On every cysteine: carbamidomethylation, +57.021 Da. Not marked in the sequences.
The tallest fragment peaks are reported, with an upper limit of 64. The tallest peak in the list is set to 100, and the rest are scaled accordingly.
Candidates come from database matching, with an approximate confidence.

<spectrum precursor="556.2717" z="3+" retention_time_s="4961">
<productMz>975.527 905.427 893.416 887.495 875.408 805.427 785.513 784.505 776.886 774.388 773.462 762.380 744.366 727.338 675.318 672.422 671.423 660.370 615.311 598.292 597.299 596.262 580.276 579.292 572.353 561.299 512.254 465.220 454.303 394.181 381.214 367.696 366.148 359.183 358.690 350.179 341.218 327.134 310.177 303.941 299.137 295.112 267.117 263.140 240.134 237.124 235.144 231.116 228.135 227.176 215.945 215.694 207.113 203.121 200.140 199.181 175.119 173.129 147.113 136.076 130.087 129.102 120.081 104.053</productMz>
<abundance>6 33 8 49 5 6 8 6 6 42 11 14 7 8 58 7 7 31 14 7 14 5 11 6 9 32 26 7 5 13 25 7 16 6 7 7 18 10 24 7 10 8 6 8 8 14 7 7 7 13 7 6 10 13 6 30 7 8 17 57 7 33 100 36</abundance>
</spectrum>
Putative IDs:
1) EKGVNSFMVYMAYK (very high, 99%)
Monoisotopic mass: 1665.7895 Da | Matched intensity: 60% | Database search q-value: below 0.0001 | From protein: Dihydropyrimidinase-related protein 3 (Dpysl3, Q62188) | Location: 158-171
Peak labels: 104.053 (imm. M); 120.081 (imm. F); 129.102 (y1-H2O); 130.087 (y1-NH3); 136.076 (imm. Y); 147.113 (y1); 203.121 (int(MV-CO)); 231.116 (int(MV)); 235.144 (int(VY-CO)); 240.134 (b2-H2O); 263.140 (int(VY)); 267.117 (int(YM-CO)); 295.112 (int(YM)); 310.177 (y2); 366.148 (int(SFM)); 381.214 (y3); 394.181 (int(MVY)); 465.220 (int(SFMV)); 512.254 (y4); 597.299 (b6-H2O); 615.311 (b6); 675.318 (y5); 744.366 (b7-H2O); 762.380 (b7); 774.388 (y6); 875.408 (b8-H2O); 893.416 (b8); 905.427 (y7)

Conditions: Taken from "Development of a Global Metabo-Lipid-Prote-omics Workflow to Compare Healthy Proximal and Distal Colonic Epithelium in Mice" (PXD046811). Sample organism: Mus musculus. Sample conditions: genotype: wild type; health: healthy. The digestion used trypsin. The mass spectrometer used was Q Exactive HF-X, with HCD as the fragmentation method.